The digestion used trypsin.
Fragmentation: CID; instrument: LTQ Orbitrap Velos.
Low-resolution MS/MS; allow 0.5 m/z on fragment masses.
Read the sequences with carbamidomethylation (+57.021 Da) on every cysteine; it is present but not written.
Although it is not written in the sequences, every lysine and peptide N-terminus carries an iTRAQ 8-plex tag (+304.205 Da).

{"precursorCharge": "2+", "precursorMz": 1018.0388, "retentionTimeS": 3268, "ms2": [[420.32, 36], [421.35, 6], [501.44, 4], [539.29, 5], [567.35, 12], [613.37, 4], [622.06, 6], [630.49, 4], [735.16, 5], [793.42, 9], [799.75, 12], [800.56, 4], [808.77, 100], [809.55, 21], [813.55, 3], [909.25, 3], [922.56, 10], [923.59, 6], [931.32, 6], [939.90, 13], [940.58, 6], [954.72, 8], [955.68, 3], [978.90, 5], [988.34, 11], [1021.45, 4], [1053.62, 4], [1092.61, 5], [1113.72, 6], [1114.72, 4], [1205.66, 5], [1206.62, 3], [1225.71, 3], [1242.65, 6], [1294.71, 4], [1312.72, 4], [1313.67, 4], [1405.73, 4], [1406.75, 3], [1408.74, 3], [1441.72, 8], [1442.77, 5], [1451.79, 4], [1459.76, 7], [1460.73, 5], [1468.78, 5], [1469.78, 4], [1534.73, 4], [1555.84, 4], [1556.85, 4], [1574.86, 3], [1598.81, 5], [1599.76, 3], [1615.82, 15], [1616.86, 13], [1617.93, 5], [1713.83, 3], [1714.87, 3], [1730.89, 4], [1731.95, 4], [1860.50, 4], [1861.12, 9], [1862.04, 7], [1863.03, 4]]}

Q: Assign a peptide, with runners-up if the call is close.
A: DFPEEVAIAEELGRR
ID confidence: confident, 99%

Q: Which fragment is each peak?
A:
420.32 b1
421.35 b1 iso1
501.44 y4
539.29 a2
567.35 b2
613.37 y5-NH3
622.06 y11++
630.49 y5
735.16 y13++
793.42 b4
799.75 y14-H2O++
808.77 y14++
813.55 y7-NH3
922.56 b5
923.59 b5 iso1
1021.45 b6
1092.61 b7
1113.72 y10
1114.72 y10 iso1
1205.66 b8
1206.62 b8 iso1
1225.71 y11-NH3
1242.65 y11
1405.73 b10
1406.75 b10 iso1
1451.79 y13-NH3
1468.78 y13
1469.78 y13 iso1
1534.73 b11
1598.81 y14-NH3
1599.76 y14-NH3 iso1
1615.82 y14
1616.86 y14 iso1
1861.12 b14
1862.04 b14 iso1

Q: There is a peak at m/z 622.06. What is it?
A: The ion y11++ accounts for m/z 622.06: the last 11 residues (EVAIAEELGRR), charge 2+.

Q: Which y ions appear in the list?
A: y4, y5, y10, y11, y13 and y14.

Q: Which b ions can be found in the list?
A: b1, b2, b4, b5, b6, b7, b8, b10, b11 and b14.

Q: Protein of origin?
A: Pro-glucagon (Gcg, P06883, Rattus norvegicus), residues 131 to 145.